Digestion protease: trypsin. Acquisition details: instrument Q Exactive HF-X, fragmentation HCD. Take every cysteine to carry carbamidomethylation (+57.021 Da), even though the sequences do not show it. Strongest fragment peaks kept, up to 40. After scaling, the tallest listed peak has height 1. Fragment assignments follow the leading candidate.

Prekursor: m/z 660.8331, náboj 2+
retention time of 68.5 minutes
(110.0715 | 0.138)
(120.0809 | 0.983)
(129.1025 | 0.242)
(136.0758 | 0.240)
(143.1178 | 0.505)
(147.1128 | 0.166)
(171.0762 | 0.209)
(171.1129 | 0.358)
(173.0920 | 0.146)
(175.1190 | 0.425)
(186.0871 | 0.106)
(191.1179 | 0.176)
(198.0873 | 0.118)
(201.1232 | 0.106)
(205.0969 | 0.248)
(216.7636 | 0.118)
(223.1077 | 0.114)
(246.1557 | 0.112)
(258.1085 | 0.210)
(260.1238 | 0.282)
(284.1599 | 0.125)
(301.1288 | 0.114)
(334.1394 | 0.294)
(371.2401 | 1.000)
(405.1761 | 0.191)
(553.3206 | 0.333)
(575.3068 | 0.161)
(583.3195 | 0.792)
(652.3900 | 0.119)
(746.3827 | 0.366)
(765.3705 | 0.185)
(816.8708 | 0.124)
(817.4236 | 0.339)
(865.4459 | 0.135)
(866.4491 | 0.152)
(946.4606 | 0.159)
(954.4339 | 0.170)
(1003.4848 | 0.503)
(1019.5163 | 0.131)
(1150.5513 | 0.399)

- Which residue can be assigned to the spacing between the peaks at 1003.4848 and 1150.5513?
  A difference of 147.0665 is observed; it matches phenylalanine (F), residue mass 147.0684.

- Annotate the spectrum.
  y1 +R 175.1190, y3 +PV 371.2401, y5 +PD 583.3195, y6 +Y 746.3827, y7 +A 817.4236, y8 +E 946.4606, y9 +G 1003.4848, y10 +F 1150.5513, b2 +AV 171.1129, a2 143.1178, int FG 205.0969, int GEA 258.1085, int FGE 334.1394, int FGEA 405.1761, immonium F 120.0809, immonium Y 136.0758

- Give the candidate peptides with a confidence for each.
    AVFGEAYPDPVR: 99%

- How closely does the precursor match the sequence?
  Computed m/z 660.8328, giving +0.5 ppm error.

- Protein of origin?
  Alanine--tRNA ligase (ALA1, A0A0F7SI79), residues 690 to 701.

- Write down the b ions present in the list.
  b2.